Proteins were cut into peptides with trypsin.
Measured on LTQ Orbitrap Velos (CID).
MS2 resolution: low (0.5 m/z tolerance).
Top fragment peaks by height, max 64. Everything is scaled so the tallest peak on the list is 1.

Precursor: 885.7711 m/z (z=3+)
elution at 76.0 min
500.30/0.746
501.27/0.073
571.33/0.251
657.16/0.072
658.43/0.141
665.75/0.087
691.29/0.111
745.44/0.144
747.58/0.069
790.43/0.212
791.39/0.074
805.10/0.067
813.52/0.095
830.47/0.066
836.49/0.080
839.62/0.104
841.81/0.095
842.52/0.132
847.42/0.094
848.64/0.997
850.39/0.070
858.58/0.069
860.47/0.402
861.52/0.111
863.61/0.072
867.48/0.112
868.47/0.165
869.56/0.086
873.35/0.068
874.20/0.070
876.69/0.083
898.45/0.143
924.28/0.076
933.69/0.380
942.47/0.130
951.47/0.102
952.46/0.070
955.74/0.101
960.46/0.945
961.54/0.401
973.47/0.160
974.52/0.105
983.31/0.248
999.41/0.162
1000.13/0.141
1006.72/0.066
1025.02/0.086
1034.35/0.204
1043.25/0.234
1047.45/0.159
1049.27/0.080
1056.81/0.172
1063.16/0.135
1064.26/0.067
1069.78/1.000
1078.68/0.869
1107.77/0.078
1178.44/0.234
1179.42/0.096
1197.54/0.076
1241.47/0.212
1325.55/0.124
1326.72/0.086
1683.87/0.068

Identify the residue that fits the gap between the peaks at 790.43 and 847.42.
A difference of 56.99 is observed; it matches glycine (G), residue mass 57.02.

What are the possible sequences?
EIDWFVGISDYPFLIDSSAPEVR, secure

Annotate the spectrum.
500.30 is y4, 501.27 is y4 M+1, 571.33 is y5, 658.43 is y6, 665.75 is y12++, 691.29 is b5, 745.44 is y7, 747.58 is y13++, 790.43 is b6, 791.39 is b6 M+1, 805.10 is y14++, 839.62 is y15-H2O++, 841.81 is b14++, 847.42 is b7, 848.64 is y15++, 860.47 is y8, 861.52 is y8 M+1, 898.45 is b15++, 933.69 is y17++, 942.47 is b8-H2O, 960.46 is b8, 961.54 is b8 M+1, 973.47 is y9, 974.52 is y9 M+1, 983.31 is y18++, 999.41 is b17++, 1043.25 is b18++, 1047.45 is b9, 1056.81 is y19++, 1069.78 is b19-H2O++, 1078.68 is b19++, 1241.47 is b22++, 1325.55 is b11, 1326.72 is b11 M+1

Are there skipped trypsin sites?
Missed cleavages: none.

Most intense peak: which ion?
m/z 1069.78, ion b19-H2O++, the first 19 residues (EIDWFVGISDYPFLIDSSA), charge 2+ after loss of water.